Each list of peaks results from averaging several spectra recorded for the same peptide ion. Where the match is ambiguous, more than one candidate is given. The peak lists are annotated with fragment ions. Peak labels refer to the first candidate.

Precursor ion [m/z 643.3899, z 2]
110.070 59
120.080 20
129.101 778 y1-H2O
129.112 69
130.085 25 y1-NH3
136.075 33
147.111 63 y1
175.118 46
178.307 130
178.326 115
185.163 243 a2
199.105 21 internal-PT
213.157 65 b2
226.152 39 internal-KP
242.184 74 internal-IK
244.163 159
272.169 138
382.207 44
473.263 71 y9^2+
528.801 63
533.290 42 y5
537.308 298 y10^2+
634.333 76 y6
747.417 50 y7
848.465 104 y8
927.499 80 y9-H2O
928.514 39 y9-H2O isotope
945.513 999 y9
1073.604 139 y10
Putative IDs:
- VIKPTLTGSLEK (prob. 99%)
Modifications: none | Chemical formula: C58H104N14O18 | Protein: o-succinylbenzoate synthase (menC, P29208) | Protein's organism: Escherichia coli | Order not shown by the fragments: V1-I2, G8-E11

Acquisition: The sample analysed here came from Escherichia coli. Fragmentation was carried out by HCD.